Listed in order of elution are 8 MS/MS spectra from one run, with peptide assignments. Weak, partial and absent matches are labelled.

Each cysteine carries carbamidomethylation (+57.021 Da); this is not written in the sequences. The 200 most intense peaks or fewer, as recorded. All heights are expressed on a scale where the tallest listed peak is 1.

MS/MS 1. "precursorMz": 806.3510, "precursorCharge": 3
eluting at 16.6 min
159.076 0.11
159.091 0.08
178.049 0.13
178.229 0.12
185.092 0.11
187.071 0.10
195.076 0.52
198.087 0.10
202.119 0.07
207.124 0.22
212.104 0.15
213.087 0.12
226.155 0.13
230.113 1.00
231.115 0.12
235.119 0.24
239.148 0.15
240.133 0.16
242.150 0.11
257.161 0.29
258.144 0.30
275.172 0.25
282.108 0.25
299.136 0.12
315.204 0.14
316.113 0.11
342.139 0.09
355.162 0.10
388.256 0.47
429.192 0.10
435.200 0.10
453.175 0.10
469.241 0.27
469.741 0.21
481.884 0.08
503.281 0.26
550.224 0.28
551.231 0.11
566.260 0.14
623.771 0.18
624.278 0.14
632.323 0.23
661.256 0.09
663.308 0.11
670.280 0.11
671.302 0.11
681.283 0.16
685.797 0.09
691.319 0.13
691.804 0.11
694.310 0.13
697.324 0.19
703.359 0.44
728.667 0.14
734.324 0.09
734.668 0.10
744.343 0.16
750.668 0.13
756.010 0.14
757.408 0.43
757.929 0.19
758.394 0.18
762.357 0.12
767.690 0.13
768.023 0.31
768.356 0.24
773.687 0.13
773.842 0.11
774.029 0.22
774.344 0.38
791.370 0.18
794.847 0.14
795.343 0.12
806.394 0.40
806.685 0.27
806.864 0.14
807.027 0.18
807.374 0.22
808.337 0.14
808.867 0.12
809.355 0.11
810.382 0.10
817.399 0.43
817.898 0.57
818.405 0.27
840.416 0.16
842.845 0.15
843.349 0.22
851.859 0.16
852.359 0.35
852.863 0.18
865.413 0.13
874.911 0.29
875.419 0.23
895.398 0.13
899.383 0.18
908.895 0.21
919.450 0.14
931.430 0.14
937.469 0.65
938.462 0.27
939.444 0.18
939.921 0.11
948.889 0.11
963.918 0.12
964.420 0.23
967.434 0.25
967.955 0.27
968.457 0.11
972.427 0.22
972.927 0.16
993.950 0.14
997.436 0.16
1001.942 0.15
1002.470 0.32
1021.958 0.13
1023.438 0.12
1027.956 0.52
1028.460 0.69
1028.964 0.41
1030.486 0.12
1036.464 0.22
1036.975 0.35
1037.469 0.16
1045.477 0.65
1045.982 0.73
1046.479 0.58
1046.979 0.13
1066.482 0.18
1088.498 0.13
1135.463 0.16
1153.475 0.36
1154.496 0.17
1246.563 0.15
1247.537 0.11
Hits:
1. TQS[Phospho]SGQDGRPQEEPHAEDLQK (0.65)
2. TQSS[Phospho]GQDGRPQEEPHAEDLQK (0.30)
The site of the modification is ambiguous.
Species: Mus musculus
Observed mass: 2416.031 Da
Interpreted peaks (best match):
275.172 y2
388.256 y3
503.281 y4
632.323 y5
703.359 y6
840.416 y7
937.469 y8
469.241 y8 2+
817.399 y14 2+
874.911 y15 2+
230.113 b2
257.161 y2-H2O
258.144 y2-NH3
919.450 y8-H2O
1045.477 y19-H3PO4 2+
212.104 b2-H2O
213.087 b2-NH3
299.136 b3-H3PO4
899.383 b9-H3PO4
691.804 b13-H3PO4 2+
908.895 b17-H3PO4 2+
202.119 a2
773.687 prec-H3PO4 3+
316.113 internal AED
355.162 internal PQE
435.200 internal EPHA
453.175 internal HAED
550.224 internal PHAED
663.308 internal PHAEDL
231.115 b2 M+1
469.741 y8 2+ M+1
551.231 internal PHAED M+1
817.898 y14 2+ M+1
818.405 y14 2+ M+2
875.419 y15 2+ M+1
1045.982 y19-H3PO4 2+ M+1
1046.479 y19-H3PO4 2+ M+2
1046.979 y19-H3PO4 2+ M+3

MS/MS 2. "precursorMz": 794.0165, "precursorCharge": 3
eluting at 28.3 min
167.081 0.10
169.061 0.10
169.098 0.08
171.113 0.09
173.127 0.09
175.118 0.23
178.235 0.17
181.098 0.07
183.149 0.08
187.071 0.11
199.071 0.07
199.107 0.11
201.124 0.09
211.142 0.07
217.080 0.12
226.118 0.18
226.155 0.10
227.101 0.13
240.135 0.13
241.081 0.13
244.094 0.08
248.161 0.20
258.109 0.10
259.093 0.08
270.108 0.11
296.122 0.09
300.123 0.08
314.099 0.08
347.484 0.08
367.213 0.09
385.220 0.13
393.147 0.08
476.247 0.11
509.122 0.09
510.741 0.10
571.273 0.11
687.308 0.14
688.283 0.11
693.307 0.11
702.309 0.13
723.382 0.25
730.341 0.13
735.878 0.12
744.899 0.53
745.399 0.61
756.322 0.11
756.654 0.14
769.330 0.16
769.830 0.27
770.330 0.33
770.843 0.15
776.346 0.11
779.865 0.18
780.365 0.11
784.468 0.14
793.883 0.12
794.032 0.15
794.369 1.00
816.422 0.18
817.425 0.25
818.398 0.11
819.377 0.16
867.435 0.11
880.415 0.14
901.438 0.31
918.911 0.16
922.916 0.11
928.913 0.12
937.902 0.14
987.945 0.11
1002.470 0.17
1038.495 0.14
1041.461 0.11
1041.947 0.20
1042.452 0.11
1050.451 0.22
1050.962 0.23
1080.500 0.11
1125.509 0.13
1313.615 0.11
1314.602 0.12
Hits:
1. LPS[Phospho]EDSLSSASTSHSENSVHTK (0.40)
2. LPSEDS[Phospho]LSSASTSHSENSVHTK (0.20)
3. LPSEDSLS[Phospho]SASTSHSENSVHTK (0.15)
4. LPSEDSLSS[Phospho]ASTSHSENSVHTK (0.10)
5. anything else (0.15)
The site of the modification is ambiguous.
Species: Mus musculus
Observed mass: 2379.028 Da
Interpreted peaks (best match):
248.161 y2
385.220 y3
901.438 y8
1038.495 y9
1125.509 y10
1313.615 y12
779.865 y15 2+
756.322 y21 3+
211.142 b2
367.213 y3-H2O
510.741 y9-H2O 2+
770.843 y15-H2O 2+
928.913 y18-NH3 2+
183.149 a2
756.654 y21 3+ M+1
780.365 y15 2+ M+1

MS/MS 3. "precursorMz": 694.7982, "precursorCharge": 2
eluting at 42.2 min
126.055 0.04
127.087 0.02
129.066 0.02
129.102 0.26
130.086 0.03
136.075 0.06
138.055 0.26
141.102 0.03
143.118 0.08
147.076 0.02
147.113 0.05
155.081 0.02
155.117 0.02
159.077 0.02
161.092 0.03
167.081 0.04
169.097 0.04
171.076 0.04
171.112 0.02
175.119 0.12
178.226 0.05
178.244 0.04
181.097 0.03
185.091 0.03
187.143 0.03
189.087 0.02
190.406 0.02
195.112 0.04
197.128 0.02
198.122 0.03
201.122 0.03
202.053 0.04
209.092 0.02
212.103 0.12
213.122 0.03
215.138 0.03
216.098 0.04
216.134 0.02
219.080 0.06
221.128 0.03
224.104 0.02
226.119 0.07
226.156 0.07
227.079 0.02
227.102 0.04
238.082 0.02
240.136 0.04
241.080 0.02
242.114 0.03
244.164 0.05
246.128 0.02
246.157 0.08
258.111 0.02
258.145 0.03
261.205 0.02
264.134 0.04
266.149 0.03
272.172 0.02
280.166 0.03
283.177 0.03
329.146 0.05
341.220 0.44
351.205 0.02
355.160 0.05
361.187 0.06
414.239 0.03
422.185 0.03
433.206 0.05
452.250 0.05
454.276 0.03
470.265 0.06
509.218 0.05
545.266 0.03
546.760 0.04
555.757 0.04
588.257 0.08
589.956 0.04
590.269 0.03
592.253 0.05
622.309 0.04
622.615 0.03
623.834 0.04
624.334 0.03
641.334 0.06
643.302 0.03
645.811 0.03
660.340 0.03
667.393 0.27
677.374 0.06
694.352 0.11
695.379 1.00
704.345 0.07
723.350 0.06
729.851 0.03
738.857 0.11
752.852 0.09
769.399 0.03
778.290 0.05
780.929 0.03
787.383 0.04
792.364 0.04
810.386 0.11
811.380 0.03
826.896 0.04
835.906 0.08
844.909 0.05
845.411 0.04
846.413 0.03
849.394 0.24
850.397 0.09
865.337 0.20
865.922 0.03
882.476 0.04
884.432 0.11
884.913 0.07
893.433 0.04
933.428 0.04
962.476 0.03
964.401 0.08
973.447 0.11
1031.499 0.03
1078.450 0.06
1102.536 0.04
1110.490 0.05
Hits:
1. TSAS[Phospho]IGSLCADAR (0.85)
2. anything else (0.15)
Molecular formula: C51H90N17O24PS
Matched intensity: 12%
Species: Mus musculus
Observed mass: 1387.582 Da
Stretches of unproven order: T1-S2, A3-S4, S7-L8, C9-A10
Interpreted peaks:
175.119 y1
246.157 y2
361.187 y3
592.253 y5
792.364 y7
849.394 y8
962.476 y9
189.087 b2
1031.499 y10-H3PO4
1102.536 y11-H3PO4
171.076 b2-H2O
242.114 b3-H2O
329.146 b4-H3PO4
161.092 a2
645.811 prec-H3PO4 2+
850.397 y8 M+1

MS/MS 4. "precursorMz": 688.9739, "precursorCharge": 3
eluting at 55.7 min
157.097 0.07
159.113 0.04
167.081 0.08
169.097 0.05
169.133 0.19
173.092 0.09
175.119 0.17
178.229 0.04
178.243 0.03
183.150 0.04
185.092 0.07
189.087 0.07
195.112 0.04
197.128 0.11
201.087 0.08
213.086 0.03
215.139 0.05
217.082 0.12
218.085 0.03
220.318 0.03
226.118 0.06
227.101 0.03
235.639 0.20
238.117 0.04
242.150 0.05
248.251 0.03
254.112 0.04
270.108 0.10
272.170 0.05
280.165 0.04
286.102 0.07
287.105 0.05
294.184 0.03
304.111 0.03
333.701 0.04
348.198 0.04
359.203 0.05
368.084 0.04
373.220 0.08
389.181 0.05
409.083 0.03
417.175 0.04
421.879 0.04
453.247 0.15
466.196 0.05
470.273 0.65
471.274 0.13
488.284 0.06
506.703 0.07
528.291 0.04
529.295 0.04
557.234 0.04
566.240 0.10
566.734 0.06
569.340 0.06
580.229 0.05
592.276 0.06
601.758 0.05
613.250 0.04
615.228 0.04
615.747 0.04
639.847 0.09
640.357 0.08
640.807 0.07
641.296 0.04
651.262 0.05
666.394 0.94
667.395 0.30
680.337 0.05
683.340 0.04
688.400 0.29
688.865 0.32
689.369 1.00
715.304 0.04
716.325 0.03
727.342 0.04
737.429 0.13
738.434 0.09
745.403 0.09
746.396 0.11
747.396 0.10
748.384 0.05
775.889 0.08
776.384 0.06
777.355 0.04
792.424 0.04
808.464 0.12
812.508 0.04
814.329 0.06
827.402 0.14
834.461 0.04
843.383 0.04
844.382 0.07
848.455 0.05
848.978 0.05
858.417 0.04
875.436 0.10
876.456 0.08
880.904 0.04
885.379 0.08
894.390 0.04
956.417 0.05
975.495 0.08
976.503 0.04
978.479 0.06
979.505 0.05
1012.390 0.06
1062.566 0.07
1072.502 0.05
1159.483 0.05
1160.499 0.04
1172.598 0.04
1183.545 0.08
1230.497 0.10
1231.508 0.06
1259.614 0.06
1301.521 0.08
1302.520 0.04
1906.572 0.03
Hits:
1. AES[Phospho]FPGHSCGFAAPVPPTR (0.99)
Molecular formula: C88H130N25O29PS
Matched intensity: 43%
Species: Mus musculus
Observed mass: 2063.900 Da
Stretches of unproven order: A1-E2, P5-H7, C9-F11, P17-T18
Interpreted peaks:
175.119 y1
373.220 y3
470.273 y4
235.639 y4 2+
569.340 y5
666.394 y6
333.701 y6 2+
737.429 y7
808.464 y8
1172.598 y11
1259.614 y12
775.889 y15 2+
201.087 b2
368.084 b3
453.247 y4-NH3
270.108 b3-H3PO4
417.175 b4-H3PO4
1012.390 b10-H3PO4
506.703 b10-H3PO4 2+
580.229 b11-H3PO4 2+
1230.497 b12-H3PO4
615.747 b12-H3PO4 2+
1301.521 b13-H3PO4
651.262 b13-H3PO4 2+
173.092 a2
169.097 internal AP
169.133 internal PV-CO
195.112 internal PP
197.128 internal PV
471.274 y4 M+1
667.395 y6 M+1
738.434 y7 M+1
776.384 y15 2+ M+1
1231.508 b12-H3PO4 M+1
1302.520 b13-H3PO4 M+1

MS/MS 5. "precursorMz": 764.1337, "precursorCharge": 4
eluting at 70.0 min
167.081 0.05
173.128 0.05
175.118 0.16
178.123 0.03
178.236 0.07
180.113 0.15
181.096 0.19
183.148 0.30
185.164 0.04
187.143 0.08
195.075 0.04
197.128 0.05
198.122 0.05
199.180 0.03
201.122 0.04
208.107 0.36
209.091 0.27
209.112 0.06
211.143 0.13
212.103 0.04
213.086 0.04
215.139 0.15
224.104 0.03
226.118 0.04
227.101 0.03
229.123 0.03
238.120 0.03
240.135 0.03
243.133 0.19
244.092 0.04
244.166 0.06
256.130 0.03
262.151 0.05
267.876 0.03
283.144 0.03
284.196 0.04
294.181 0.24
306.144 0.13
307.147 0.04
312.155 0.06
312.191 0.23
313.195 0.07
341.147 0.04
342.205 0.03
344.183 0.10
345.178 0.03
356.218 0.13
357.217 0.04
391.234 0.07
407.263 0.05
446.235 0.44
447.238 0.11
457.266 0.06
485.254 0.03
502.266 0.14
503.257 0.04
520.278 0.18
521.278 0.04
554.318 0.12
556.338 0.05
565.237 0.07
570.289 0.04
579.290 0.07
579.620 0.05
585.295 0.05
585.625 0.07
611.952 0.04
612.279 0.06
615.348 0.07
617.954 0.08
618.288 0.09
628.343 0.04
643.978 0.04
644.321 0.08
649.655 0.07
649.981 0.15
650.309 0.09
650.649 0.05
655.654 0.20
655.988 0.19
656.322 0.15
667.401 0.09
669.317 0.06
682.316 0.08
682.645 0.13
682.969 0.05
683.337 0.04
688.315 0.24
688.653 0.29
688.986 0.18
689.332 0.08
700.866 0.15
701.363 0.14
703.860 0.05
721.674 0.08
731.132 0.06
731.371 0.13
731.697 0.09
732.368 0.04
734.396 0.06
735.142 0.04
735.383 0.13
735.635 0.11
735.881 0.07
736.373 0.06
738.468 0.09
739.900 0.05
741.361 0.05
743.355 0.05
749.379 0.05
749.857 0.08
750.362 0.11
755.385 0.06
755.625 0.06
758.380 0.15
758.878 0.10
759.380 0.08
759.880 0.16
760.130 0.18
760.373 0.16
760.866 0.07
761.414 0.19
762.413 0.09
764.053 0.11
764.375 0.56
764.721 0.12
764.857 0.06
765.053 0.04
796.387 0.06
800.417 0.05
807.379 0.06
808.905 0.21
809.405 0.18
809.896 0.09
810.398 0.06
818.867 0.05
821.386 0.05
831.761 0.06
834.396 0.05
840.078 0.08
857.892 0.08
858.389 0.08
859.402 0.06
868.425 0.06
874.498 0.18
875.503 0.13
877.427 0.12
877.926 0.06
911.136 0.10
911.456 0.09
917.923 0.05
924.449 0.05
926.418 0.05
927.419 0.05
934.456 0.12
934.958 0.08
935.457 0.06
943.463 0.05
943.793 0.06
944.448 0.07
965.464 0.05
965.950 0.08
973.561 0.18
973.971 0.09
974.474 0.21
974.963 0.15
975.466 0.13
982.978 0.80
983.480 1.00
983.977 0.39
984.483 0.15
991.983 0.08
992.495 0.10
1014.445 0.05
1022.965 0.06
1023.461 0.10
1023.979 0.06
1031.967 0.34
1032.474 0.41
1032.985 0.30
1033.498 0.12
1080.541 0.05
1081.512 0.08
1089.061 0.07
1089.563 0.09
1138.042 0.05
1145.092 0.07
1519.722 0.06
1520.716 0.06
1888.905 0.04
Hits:
1. QPPLTLELVPNHTDSLNSSQRLS[Phospho]PSSR (0.55)
2. QPPLTLELVPNHTDS[Phospho]LNSSQRLSPSSR (0.15)
3. QPPLTLELVPNHTDSLNS[Phospho]SQRLSPSSR (0.10)
4. QPPLTLELVPNHTDSLNSS[Phospho]QRLSPSSR (0.05)
The site of the modification is ambiguous.
Species: Mus musculus
Observed mass: 3052.506 Da
Interpreted peaks (best match):
175.118 y1
262.151 y2
446.235 y4
749.857 y13 2+
807.379 y14 2+
857.892 y15 2+
926.418 y16 2+
617.954 y16 3+
1031.967 y18 2+
688.315 y18 3+
1081.512 y19 2+
1138.042 y20 2+
911.136 y24 3+
943.463 y25 3+
226.118 b2
628.343 y6-H3PO4
700.866 y13-H3PO4 2+
758.380 y14-H3PO4 2+
808.905 y15-H3PO4 2+
877.427 y16-H3PO4 2+
917.923 y16-NH3 2+
934.456 y17-H3PO4 2+
982.978 y18-H3PO4 2+
1022.965 y18-H2O 2+
1023.461 y18-NH3 2+
1089.061 y20-H3PO4 2+
208.107 b2-H2O
209.091 b2-NH3
306.144 b3-NH3
520.278 b5-NH3
761.414 b7-H2O
874.498 b8-H2O
973.561 b9-H2O
198.122 a2
759.880 prec-NH3 4+
183.148 internal PL-CO
187.143 internal LT-CO
197.128 internal VP
211.143 internal PL
212.103 internal PN
215.139 internal LT
243.133 internal LE
294.181 internal PLT-H2O
312.191 internal PLT
342.205 internal ELV
344.183 internal TLE
356.218 internal LEL
457.266 internal LTLE
554.318 internal PLTLE
565.237 internal PNHTD
667.401 internal PLTLEL
209.112 b2-H2O M+1
307.147 b3-NH3 M+1
313.195 internal PLT M+1
447.238 y4 M+1
521.278 b5-NH3 M+1
618.288 y16 3+ M+1
688.653 y18 3+ M+1
688.986 y18 3+ M+2
701.363 y13-H3PO4 2+ M+1
750.362 y13 2+ M+1
758.878 y14-H3PO4 2+ M+1
759.380 y14-H3PO4 2+ M+2
760.130 prec-NH3 4+ M+1
762.413 b7-H2O M+1
809.405 y15-H3PO4 2+ M+1
858.389 y15 2+ M+1
875.503 b8-H2O M+1
877.926 y16-H3PO4 2+ M+1
934.958 y17-H3PO4 2+ M+1
935.457 y17-H3PO4 2+ M+2
943.793 y25 3+ M+1
983.480 y18-H3PO4 2+ M+1
983.977 y18-H3PO4 2+ M+2
984.483 y18-H3PO4 2+ M+3
1032.474 y18 2+ M+1
1032.985 y18 2+ M+2
1089.563 y20-H3PO4 2+ M+1

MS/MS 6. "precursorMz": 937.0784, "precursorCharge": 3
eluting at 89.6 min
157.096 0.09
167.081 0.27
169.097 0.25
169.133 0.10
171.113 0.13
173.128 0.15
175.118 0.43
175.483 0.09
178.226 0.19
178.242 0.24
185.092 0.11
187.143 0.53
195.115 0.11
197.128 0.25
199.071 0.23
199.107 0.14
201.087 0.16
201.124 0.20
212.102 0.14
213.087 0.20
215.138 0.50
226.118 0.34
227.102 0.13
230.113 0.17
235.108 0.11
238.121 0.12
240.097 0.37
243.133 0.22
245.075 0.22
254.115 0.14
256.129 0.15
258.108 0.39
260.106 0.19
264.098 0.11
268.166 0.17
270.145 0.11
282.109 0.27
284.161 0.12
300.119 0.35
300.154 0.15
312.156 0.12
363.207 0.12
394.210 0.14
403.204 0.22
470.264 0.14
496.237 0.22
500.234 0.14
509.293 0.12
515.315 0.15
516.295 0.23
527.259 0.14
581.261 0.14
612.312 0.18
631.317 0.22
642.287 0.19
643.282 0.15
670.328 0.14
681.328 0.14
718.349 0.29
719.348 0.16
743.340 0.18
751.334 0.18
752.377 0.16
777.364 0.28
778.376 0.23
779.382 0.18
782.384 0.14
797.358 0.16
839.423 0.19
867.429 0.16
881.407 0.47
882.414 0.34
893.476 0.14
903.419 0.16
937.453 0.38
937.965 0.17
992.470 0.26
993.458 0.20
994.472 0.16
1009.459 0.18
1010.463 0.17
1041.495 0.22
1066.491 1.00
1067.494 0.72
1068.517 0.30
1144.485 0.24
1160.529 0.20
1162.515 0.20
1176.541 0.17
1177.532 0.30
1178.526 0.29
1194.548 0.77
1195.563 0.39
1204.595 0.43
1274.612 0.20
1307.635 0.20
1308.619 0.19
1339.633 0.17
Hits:
1. [Acetyl]-SSTLS[Phospho]PTDFDSLEIQGQYSDINNR (0.50)
2. [Acetyl]-SS[Phospho]TLSPTDFDSLEIQGQYSDINNR (0.20)
3. [Acetyl]-S[Phospho]STLSPTDFDSLEIQGQYSDINNR (0.10)
4. [Acetyl]-SST[Phospho]LSPTDFDSLEIQGQYSDINNR (0.05)
5. anything else (0.15)
The site of the modification is ambiguous.
Species: Mus musculus
Observed mass: 2808.213 Da
Interpreted peaks (best match):
175.118 y1
403.204 y3
516.295 y4
631.317 y5
718.349 y6
881.407 y7
1009.459 y8
1066.491 y9
1194.548 y10
1307.635 y11
496.237 y8-H2O 2+
1176.541 y10-H2O
1177.532 y10-NH3
199.071 b2-H2O
300.119 b3-H2O
500.234 b5-H3PO4
719.348 y6 M+1
882.414 y7 M+1
1010.463 y8 M+1
1067.494 y9 M+1
1178.526 y10-NH3 M+1

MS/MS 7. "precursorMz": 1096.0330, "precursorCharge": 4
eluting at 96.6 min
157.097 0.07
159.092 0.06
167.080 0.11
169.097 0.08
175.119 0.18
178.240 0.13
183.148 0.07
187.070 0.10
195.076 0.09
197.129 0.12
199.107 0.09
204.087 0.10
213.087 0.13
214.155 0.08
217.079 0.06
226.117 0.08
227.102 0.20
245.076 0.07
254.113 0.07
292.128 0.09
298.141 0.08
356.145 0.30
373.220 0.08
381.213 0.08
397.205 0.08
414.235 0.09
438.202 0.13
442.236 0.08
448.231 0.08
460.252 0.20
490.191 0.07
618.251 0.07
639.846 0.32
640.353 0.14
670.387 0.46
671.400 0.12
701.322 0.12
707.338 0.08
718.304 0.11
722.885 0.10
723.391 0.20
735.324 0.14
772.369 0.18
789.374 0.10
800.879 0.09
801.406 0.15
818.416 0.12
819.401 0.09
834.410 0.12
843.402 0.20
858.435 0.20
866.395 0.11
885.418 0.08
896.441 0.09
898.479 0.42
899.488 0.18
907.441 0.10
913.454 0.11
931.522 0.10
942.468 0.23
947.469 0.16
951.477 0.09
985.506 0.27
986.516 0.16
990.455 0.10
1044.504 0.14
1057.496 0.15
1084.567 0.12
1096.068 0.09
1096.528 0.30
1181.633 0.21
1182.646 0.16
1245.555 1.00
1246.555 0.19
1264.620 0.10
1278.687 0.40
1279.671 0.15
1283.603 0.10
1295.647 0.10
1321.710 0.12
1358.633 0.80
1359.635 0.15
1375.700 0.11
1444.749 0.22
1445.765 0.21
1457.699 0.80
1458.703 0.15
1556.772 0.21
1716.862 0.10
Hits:
1. QLTACPELPHNVQEILGLAQPEEPSSPS[Phospho]PPVSPMPLSPTR (0.85)
2. anything else (0.15)
Molecular formula: C188H303N50O64PS2
Matched intensity: 34%
Species: Mus musculus
Observed mass: 4380.103 Da
Stretches of unproven order: Q1-A4, C5-L8, P9-E23, P24-S28, P30-V31, P33-M34, P35-L36, P38-T39
Interpreted peaks:
175.119 y1
373.220 y3
460.252 y4
670.387 y6
898.479 y8
985.506 y9
1181.633 y11
1278.687 y12
639.846 y12 2+
907.441 y17 2+
414.235 b4
913.454 b8
442.236 y4-H2O
1444.749 y14-H3PO4
722.885 y14-H3PO4 2+
858.435 y17-H3PO4 2+
397.205 b4-NH3
800.879 b14-NH3 2+
942.468 b17-NH3 2+
214.155 a2
356.145 internal PEE
381.213 internal PPVS
448.231 internal PHNV
640.353 y12 2+ M+1
899.488 y8 M+1
986.516 y9 M+1
1182.646 y11 M+1
Apparently also in the isolation window: AGYTDQVVIGMDVAASEFYR/2 at m/z 1096.53, with b3 292.128, y5 701.322, y7 843.402, y9 1057.496, y11 1245.555, y12 1358.633, y13 1457.699, y14 1556.772

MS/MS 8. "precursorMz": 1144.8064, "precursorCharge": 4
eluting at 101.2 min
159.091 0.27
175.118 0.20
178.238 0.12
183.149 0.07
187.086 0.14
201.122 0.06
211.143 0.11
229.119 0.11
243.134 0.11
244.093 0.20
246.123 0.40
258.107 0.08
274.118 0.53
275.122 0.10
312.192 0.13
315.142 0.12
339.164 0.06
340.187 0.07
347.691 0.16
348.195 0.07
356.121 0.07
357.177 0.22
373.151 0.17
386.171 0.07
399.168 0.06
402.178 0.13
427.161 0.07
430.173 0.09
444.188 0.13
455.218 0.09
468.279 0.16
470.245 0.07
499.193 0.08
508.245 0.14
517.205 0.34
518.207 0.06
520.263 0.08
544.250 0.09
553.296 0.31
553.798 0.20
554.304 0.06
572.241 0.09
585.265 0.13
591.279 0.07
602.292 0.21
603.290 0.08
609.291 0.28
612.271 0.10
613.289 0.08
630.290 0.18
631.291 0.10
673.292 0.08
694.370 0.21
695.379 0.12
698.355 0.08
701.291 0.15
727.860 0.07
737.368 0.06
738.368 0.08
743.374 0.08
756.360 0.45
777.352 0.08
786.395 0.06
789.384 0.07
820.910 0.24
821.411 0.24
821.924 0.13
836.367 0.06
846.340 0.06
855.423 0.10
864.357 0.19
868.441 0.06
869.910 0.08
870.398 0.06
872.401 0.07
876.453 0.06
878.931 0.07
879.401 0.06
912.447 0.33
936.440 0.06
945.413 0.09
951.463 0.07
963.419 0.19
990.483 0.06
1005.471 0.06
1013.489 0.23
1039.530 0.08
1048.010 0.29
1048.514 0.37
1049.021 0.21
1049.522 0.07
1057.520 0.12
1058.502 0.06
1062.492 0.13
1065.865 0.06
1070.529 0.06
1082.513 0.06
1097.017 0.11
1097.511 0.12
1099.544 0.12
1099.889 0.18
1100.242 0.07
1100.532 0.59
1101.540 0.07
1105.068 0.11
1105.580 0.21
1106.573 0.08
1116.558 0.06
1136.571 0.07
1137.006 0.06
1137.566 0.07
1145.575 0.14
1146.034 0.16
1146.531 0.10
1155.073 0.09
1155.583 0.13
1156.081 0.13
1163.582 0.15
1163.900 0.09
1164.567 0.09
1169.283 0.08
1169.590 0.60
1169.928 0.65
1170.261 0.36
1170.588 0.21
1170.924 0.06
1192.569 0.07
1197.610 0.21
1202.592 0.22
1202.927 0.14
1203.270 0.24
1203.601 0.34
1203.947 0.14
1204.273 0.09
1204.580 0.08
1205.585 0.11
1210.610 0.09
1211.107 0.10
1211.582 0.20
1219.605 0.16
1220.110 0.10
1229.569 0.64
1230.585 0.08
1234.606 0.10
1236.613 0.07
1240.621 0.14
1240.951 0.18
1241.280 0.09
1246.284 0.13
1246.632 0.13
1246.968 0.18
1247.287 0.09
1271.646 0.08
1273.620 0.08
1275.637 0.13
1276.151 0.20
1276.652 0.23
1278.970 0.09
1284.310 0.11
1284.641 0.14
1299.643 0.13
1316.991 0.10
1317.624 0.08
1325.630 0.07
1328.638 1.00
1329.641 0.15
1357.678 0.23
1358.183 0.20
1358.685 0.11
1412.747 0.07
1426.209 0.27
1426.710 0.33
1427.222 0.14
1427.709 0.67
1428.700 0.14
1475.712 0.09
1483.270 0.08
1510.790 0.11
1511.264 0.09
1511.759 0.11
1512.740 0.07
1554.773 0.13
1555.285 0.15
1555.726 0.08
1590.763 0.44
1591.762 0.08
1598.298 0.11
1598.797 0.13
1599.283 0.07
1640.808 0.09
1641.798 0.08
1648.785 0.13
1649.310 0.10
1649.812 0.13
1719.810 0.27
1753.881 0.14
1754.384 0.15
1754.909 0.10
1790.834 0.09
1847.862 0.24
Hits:
1. SWQDLIETPLTSSGLHYLQTLPLEDSVFSDSAAIS[Phospho]PEHRR (0.60)
2. SWQDLIETPLTSSGLHYLQTLPLEDSVFSDS[Phospho]AAISPEHRR (0.25)
The site of the modification is ambiguous.
Species: Mus musculus
Observed mass: 4575.196 Da
Interpreted peaks (best match):
175.118 y1
468.279 y3
694.370 y5
347.691 y5 2+
602.292 y10 2+
869.910 y15 2+
1097.017 y19 2+
1753.881 y31 2+
1169.590 y31 3+
274.118 b2
402.178 b3
517.205 b4
630.290 b5
743.374 b6
872.401 b7
1070.529 b9
1512.740 b27 2+
1105.580 y10-H3PO4
553.296 y10-H3PO4 2+
727.860 y13-H3PO4 2+
1640.808 y15-H3PO4
820.910 y15-H3PO4 2+
1048.010 y19-H3PO4 2+
1155.073 y21-H3PO4 2+
1275.637 y23-H3PO4 2+
1510.790 y27-H3PO4 2+
499.193 b4-H2O
612.271 b5-H2O
246.123 a2
312.192 internal TPL
340.187 internal PLE
357.177 internal QDL
430.173 internal WQD
455.218 internal PLED
520.263 internal PEHR
159.091 Imm-W
275.122 b2 M+1
348.195 y5 2+ M+1
518.207 b4 M+1
553.798 y10-H3PO4 2+ M+1
554.304 y10-H3PO4 2+ M+2
631.291 b5 M+1
695.379 y5 M+1
821.411 y15-H3PO4 2+ M+1
1048.514 y19-H3PO4 2+ M+1
1049.021 y19-H3PO4 2+ M+2
1049.522 y19-H3PO4 2+ M+3
1097.511 y19 2+ M+1
1155.583 y21-H3PO4 2+ M+1
1156.081 y21-H3PO4 2+ M+2
1169.928 y31 3+ M+1
1170.261 y31 3+ M+2
1170.588 y31 3+ M+3
1641.798 y15-H3PO4 M+1
1754.384 y31 2+ M+1

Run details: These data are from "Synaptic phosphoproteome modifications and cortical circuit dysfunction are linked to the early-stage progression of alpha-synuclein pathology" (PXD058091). Species of origin: Mus musculus. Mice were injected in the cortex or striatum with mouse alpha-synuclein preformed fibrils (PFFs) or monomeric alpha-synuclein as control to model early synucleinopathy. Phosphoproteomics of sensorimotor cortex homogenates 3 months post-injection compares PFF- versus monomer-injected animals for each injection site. Sample details: strain: C57; material: sensorimotor cortex homogenate; treatment: alpha-synuclein preformed fibrils; time: 3 months post-injection; extract: phosphopeptide enrichment (PolyMAC). The digest was prepared with trypsin. Fragmentation by HCD; spectra measured on Orbitrap Fusion Lumos.